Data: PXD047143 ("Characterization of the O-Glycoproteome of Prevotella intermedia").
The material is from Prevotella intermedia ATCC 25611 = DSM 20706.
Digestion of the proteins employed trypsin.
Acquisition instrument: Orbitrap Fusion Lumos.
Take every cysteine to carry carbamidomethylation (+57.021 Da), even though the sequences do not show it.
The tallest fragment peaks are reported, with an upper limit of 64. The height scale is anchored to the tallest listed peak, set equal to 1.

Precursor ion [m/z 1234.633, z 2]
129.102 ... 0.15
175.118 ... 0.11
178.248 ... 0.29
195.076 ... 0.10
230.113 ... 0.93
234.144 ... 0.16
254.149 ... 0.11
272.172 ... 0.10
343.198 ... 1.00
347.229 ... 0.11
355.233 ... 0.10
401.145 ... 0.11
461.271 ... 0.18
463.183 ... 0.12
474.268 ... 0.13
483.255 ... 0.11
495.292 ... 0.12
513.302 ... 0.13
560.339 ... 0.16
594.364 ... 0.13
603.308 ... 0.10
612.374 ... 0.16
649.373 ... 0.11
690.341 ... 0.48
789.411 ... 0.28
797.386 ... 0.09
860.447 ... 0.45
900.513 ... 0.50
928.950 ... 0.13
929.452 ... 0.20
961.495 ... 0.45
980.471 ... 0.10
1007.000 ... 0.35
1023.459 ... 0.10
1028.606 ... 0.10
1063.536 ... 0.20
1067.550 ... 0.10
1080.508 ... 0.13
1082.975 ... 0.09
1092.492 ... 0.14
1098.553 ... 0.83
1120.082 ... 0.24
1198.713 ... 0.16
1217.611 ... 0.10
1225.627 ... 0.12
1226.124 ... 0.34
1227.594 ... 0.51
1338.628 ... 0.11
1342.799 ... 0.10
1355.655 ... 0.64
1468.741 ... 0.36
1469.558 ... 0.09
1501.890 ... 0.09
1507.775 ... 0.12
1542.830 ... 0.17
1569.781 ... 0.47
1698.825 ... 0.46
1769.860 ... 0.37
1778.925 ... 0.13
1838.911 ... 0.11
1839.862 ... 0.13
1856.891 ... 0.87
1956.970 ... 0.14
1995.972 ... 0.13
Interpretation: TQLLGVSAETLQEHTAVSEEVAR - 0.99
Molecular formula: C104H174N30O39
Calculated mass: 2467.2554 Da
Cleavages seen: 19 of 22
Precursor neutral mass: 2467.251 Da
Order not fixed by the main ion series: T1-Q2, E20-A22
Annotated peaks: 175.12 y1; 230.11 b2; 343.20 b3; 355.23 QLL internal; 474.27 y4; 495.29 b5-H2O; 513.30 b5; 594.36 b6-H2O; 603.31 y5; 612.37 b6; 690.34 y6; 789.41 y7; 860.45 y8; 928.95 y17^2+; 929.45 y17^2+ isotope; 961.50 y9; 1007.00 y19^2+; 1063.54 y20^2+; 1098.55 y10; 1120.08 y21^2+; 1225.63 parent-H2O^2+; 1226.12 parent-NH3^2+; 1227.59 y11; 1338.63 y12-NH3; 1355.66 y12; 1468.74 y13; 1507.78 b14; 1569.78 y14; 1698.83 y15; 1769.86 y16; 1778.93 b17; 1839.86 y17-NH3; 1856.89 y17; 1995.97 y19-NH3